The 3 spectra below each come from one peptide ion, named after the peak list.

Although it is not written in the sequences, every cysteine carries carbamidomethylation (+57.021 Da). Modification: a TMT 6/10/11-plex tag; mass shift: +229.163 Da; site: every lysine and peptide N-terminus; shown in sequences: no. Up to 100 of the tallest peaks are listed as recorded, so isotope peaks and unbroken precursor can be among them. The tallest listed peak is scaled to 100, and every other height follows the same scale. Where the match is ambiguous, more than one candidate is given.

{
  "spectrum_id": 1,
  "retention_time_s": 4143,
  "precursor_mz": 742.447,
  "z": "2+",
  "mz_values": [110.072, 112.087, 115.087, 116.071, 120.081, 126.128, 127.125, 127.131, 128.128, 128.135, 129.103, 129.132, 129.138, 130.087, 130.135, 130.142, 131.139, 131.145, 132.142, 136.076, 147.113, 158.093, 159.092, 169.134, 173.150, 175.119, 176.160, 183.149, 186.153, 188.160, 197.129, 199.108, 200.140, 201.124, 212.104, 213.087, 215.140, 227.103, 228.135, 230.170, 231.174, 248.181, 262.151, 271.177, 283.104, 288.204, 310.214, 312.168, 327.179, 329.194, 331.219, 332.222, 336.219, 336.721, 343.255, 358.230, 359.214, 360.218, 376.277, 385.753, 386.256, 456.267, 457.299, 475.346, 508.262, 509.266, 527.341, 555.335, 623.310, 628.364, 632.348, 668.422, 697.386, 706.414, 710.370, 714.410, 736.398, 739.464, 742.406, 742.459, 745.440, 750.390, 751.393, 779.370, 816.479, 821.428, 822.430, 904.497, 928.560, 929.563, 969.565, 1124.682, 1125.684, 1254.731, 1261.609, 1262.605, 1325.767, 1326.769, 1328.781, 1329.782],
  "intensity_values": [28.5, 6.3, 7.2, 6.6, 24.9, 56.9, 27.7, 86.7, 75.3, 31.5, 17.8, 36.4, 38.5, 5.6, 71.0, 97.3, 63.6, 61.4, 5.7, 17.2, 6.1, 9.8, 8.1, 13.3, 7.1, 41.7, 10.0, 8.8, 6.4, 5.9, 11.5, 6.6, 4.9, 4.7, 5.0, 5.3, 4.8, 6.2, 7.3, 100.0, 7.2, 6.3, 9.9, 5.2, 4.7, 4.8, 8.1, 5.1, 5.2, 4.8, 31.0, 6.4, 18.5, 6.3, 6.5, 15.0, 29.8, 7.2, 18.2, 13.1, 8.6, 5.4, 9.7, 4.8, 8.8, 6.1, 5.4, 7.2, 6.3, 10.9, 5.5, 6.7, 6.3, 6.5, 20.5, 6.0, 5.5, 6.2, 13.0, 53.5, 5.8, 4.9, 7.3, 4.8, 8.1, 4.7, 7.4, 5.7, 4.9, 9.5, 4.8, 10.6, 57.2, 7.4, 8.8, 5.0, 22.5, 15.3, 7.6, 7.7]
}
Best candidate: EPVLAASAINLR picked at isotope +1
Confidence in the match: very strong, 99%
Close rivals: none
Modified residues: only the fixed ones
Elemental formula: C63[13C]4H116N17[15N]O19
Monoisotopic mass: 1481.8769 Da
Bonds covered: 7 of 11
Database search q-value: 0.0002
Measured neutral mass: 1482.879 Da (M+1 peak)
Ions assigned:
- immonium R-NH3, 112.087
- reporter, 126.128
- reporter, 127.125
- reporter, 127.131
- reporter, 128.128
- reporter, 128.135
- reporter, 129.132
- reporter, 129.138
- reporter, 130.135
- reporter, 130.142
- reporter, 131.139
- reporter, 131.145
- reporter M+1, 132.142
- y1-NH3, 158.093
- y1, 175.119
- intact tag, 230.170
- intact tag M+1, 231.174
- y2-NH3, 271.177
- y2, 288.204
- a1, 331.219
- a1 M+1, 332.222
- b1, 359.214
- b1 M+1, 360.218
- b2, 456.267
- a3, 527.341
- b3, 555.335
- b4, 668.422
- b5, 739.464
- y9, 928.560
- y9 M+1, 929.563
- y11, 1124.682
- y11 M+1, 1125.684

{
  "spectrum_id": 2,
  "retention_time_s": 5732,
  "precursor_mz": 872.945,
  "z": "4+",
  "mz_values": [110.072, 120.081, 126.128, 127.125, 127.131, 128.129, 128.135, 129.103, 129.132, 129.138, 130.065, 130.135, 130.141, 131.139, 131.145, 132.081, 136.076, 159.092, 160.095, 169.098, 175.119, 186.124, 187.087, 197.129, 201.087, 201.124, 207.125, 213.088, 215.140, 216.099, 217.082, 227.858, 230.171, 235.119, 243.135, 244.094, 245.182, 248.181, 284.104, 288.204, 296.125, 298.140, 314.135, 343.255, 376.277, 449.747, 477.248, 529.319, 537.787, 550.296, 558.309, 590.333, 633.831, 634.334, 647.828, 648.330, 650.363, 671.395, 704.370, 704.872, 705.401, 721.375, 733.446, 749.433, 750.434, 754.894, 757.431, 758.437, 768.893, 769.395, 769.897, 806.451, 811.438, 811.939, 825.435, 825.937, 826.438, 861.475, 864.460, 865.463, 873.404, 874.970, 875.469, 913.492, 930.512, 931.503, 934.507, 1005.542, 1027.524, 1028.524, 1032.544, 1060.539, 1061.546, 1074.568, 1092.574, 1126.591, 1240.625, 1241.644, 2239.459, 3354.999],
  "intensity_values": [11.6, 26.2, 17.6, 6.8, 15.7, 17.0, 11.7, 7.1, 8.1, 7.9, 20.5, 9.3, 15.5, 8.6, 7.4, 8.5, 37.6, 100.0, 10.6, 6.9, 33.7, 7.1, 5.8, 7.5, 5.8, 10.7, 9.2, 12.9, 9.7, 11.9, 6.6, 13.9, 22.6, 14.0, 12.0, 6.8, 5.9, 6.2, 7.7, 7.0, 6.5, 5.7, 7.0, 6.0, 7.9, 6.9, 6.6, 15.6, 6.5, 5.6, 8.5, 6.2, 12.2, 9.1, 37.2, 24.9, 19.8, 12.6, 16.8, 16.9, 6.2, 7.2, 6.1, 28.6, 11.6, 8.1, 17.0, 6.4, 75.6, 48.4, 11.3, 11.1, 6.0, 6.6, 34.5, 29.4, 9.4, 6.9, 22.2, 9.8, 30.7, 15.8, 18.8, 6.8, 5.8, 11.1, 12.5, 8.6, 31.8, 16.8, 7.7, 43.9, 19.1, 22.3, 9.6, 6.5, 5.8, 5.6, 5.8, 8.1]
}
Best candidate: LADIDSSEPHLELVPDTWNVYDVSQFLR picked at isotope +1
Confidence in the match: very strong, 99%
Close rivals: none
Modified residues: only the fixed ones
Elemental formula: C155[13C]4H240N37[15N]O50
Monoisotopic mass: 3486.7510 Da
Bonds covered: 18 of 27
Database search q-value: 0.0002
Measured neutral mass: 3487.751 Da (M+1 peak)
Ions assigned:
- immonium H, 110.072
- immonium F, 120.081
- reporter, 126.128
- reporter, 127.125
- reporter, 127.131
- reporter, 128.129
- reporter, 128.135
- reporter, 129.132
- reporter, 129.138
- reporter, 130.135
- reporter, 130.141
- reporter, 131.139
- reporter, 131.145
- immonium Y, 136.076
- immonium W, 159.092
- immonium W M+1, 160.095
- y1, 175.119
- internal VP, 197.129
- internal PH-CO, 207.125
- internal PD, 213.088
- internal LE-CO, 215.140
- internal SQ, 216.099
- internal SE, 217.082
- intact tag, 230.171
- internal PH, 235.119
- internal LE, 243.135
- y2, 288.204
- internal SEP-H2O, 296.125
- internal SEP, 314.135
- b1, 343.255
- internal EPHL, 477.248
- b3, 529.319
- internal PHLEL, 590.333
- b10²⁺, 647.828
- b10²⁺ M+1, 648.330
- y5, 650.363
- b11²⁺, 704.370
- b11²⁺ M+1, 704.872
- y6, 749.433
- y6 M+1, 750.434
- b5, 757.431
- b5 M+1, 758.437
- b12²⁺, 768.893
- b12²⁺ M+1, 769.395
- b12²⁺ M+2, 769.897
- b13²⁺, 825.435
- b13²⁺ M+1, 825.937
- b13²⁺ M+2, 826.438
- y7, 864.460
- y7 M+1, 865.463
- b14²⁺, 874.970
- b14²⁺ M+1, 875.469
- b7-H2O, 913.492
- b7, 931.503
- y8, 1027.524
- y8 M+1, 1028.524
- a8, 1032.544
- b8, 1060.539
- b8 M+1, 1061.546
- y9, 1126.591
- y10, 1240.625

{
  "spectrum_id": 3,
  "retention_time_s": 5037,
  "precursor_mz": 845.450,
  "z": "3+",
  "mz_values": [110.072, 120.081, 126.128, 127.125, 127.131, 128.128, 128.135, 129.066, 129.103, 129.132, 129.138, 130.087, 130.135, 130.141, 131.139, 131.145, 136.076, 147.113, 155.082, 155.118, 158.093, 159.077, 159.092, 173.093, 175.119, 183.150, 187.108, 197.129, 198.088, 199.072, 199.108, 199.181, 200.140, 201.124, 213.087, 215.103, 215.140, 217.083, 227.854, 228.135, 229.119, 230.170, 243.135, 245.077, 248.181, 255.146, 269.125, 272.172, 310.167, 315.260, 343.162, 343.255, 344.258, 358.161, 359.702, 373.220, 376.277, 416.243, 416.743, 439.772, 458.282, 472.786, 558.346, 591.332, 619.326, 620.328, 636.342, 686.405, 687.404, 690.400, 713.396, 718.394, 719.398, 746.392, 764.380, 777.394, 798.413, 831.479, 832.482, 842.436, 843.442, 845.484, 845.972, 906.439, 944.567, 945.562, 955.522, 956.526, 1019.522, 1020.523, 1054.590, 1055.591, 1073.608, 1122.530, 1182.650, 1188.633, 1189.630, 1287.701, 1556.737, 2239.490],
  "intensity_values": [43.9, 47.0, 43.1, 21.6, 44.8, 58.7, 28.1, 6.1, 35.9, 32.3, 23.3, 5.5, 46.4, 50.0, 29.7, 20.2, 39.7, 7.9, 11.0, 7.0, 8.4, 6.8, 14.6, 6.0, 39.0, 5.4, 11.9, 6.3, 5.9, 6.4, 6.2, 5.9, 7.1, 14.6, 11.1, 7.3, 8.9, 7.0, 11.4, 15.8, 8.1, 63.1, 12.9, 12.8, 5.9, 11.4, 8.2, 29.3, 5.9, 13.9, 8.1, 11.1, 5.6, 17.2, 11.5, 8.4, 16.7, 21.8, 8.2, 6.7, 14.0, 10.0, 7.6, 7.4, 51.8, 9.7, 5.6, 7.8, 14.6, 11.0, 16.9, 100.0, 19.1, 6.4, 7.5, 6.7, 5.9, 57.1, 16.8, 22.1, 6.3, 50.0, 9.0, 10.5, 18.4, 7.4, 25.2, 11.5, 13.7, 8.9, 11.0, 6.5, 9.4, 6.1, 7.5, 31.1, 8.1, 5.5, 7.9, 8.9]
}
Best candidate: SSSQVIIEDVQVLESAM(+15.99)VTPR picked at isotope +1
Confidence in the match: very strong, 99%
Close rivals: none
Modified residues: oxidation on M17
Elemental formula: C105[13C]4H186N27[15N]O38S
Monoisotopic mass: 2532.3308 Da
Bonds covered: 14 of 20
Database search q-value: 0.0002
Measured neutral mass: 2533.328 Da (M+1 peak)
Ions assigned:
- reporter, 126.128
- reporter, 127.125
- reporter, 127.131
- reporter, 128.128
- reporter, 128.135
- reporter, 129.132
- reporter, 129.138
- reporter, 130.135
- reporter, 130.141
- reporter, 131.139
- reporter, 131.145
- y1-NH3, 158.093
- y1, 175.119
- y4-NH3²⁺, 228.135
- intact tag, 230.170
- y2-NH3, 255.146
- y2, 272.172
- y5²⁺, 310.167
- internal DVQ, 343.162
- internal IED, 358.161
- y3, 373.220
- a4, 591.332
- b4, 619.326
- b4 M+1, 620.328
- a5, 690.400
- y7-CH4SO, 713.396
- b5, 718.394
- b5 M+1, 719.398
- y7, 777.394
- b6, 831.479
- b6 M+1, 832.482
- y8-CH4SO, 842.436
- y8-CH4SO M+1, 843.442
- y8, 906.439
- b7, 944.567
- b7 M+1, 945.562
- y9-CH4SO, 955.522
- y9-CH4SO M+1, 956.526
- y9, 1019.522
- y9 M+1, 1020.523
- y10-CH4SO, 1054.590
- y10-CH4SO M+1, 1055.591
- b8, 1073.608
- y11-CH4SO, 1182.650
- b9, 1188.633
- b9 M+1, 1189.630
- b10, 1287.701

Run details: The sample comes from Drosophila melanogaster. Sample details: extract: iPOND streptavidin pull-down of EdU-labelled nascent chromatin; multiplexed conditions: EdU pulse and thymidine chase replicates. The digest was prepared with trypsin. Frag. method: HCD.